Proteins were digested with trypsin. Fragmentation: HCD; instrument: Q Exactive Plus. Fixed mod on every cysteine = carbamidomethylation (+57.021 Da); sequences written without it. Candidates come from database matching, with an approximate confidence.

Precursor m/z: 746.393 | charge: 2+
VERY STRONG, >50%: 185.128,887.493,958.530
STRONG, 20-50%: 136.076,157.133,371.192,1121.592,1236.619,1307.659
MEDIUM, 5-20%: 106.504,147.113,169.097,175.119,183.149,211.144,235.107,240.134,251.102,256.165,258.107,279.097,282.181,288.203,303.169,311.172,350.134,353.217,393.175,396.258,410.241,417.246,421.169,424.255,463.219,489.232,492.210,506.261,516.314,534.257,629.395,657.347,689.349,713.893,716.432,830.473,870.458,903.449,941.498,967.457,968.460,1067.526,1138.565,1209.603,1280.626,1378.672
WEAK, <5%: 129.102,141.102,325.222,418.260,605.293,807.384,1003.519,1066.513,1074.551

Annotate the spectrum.
175.119 is y(1) | 288.203 is y(2) | 417.246 is y(3) | 516.314 is y(4) | 629.395 is y(5) | 716.432 is y(6) | 830.473 is y(7) | 887.493 is y(8) | 958.530 is y(9) | 1121.592 is y(10) | 1236.619 is y(11) | 1307.659 is y(12) | 185.128 is b(2) | 256.165 is b(3) | 371.192 is b(4) | 534.257 is b(5) | 605.293 is b(6) | 941.498 is y(9)-NH3 | 157.133 is a(2) | 506.261 is a(5) | 235.107 is internal YA | 251.102 is internal DY-CO | 258.107 is internal AAD | 279.097 is internal DY | 350.134 is internal ADY | 421.169 is internal AADY | 136.076 is imm Y

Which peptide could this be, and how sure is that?
LAADYAGNSLVELR
Posterior probability: 0.99
Not ruled out: none close
Probably mixed in: LPAAAVGDM(+15.99)VMATVK [z=2] - 147.113 is y(1) | 211.144 is b(2) | 282.181 is b(3) | 353.217 is b(4) | 424.255 is b(5) | 967.457 is y(9)